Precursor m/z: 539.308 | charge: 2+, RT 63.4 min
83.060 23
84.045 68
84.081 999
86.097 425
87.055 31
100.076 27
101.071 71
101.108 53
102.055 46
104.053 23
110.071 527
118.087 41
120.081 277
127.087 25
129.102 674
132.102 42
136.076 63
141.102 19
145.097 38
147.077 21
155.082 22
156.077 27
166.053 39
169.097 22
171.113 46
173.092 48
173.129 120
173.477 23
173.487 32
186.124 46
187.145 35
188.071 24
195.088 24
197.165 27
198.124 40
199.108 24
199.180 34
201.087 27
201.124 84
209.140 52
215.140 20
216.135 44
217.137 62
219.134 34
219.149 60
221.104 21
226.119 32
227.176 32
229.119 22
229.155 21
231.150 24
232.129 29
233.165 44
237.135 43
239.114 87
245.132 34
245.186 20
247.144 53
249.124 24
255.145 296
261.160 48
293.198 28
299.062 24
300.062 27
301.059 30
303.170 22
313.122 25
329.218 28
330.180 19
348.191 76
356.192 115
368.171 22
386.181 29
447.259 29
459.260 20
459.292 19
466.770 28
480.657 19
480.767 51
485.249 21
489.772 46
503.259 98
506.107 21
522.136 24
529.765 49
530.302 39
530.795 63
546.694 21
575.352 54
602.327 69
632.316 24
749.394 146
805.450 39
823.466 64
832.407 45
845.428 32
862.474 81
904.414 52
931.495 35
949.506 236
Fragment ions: 118.087 (y1), 255.145 (y2), 356.192 (y3), 503.259 (y4), 602.327 (y5), 749.394 (y6), 862.474 (y7), 949.506 (y8), 216.135 (b2), 329.218 (b3), 575.352 (b5), 823.466 (b7), 480.767 (b8^2), 100.076 (y1-H2O), 237.135 (y2-H2O), 485.249 (y4-H2O), 931.495 (y8-H2O), 198.124 (b2-H2O), 199.108 (b2-NH3), 459.260 (b4-NH3), 805.450 (b7-H2O), 101.108 (a1), 530.302 (precursor-H2O^2), 530.795 (precursor-NH3^2), 173.129 (int(SI-CO)), 201.124 (int(SI)), 219.149 (int(FV-CO)), 221.104 (int(TH-H2O)), 233.165 (int(IF-CO)), 239.114 (int(TH)), 247.144 (int(FV)), 249.124 (int(FT)), 261.160 (int(IF)), 330.180 (int(SIF-H2O)), 348.191 (int(SIF)), 368.171 (int(FTH-H2O)), 386.181 (int(FTH)), 447.259 (int(SIFV)), 84.081 (Imm-K-NH3), 86.097 (Imm-L/I), 110.071 (Imm-H), 120.081 (Imm-F)
What it could be:
1) KSIFVFTHV - 0.99
PTMs: none
Formula: C53H80N12O12
Calculated mass: 1076.6019 Da
Intensity explained: 65%
Bonds covered: 8 of 8
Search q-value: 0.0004
Protein match: NADH dehydrogenase [ubiquinone] 1 beta subcomplex subunit 6 (NDUFB6, O95139)
Organism: Homo sapiens
Precursor neutral mass: 1076.601 Da
Order not shown by the fragments: none

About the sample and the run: The sample analysed here came from Homo sapiens. The sample: run type: fraction series; strain: SK-N-MC expressing HLA-A*02:01; material: cells; health: Ewing sarcoma; treatment: interferon gamma; dose: 100 IU/mL; time: 24 h; extract: HLA class I peptides (bb7.2 immunoprecipitation); fraction: 7. The peptides went into the measurement without being digested by a protease. Run on Orbitrap Fusion, fragmented with HCD.